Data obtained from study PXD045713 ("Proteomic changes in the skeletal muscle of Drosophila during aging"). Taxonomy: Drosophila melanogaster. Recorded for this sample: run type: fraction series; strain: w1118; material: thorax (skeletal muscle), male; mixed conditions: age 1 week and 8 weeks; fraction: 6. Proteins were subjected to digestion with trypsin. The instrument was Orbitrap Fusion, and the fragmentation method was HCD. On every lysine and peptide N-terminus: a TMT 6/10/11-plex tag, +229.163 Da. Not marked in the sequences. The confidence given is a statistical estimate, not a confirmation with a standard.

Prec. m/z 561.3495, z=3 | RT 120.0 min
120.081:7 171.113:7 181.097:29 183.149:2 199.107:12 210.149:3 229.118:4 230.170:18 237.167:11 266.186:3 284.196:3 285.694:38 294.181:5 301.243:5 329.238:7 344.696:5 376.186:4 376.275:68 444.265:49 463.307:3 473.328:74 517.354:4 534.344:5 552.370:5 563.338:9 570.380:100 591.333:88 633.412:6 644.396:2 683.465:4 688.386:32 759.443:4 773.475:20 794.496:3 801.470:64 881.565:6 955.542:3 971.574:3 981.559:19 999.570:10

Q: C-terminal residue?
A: That is lysine (K).

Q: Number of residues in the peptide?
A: A total of 11 residues.

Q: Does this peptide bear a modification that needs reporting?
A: No, there is none to report.

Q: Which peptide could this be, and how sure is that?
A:
1) VDFPIPTIPPK [near certain]

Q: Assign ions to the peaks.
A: 120.08 (F immonium) | 171.11 (internal-PT-CO) | 181.10 (internal-PT-H2O) | 199.11 (internal-PT) | 230.17 (tag ion) | 237.17 (y2^2) | 285.69 (y3^2) | 301.24 (a1) | 329.24 (b1) | 376.28 (y1) | 444.27 (b2) | 473.33 (y2) | 552.37 (y3-H2O) | 563.34 (a3) | 570.38 (y3) | 591.33 (b3) | 683.47 (y4) | 688.39 (b4) | 773.48 (a5) | 801.47 (b5) | 881.57 (y6) | 971.57 (a7) | 981.56 (b7-H2O) | 999.57 (b7)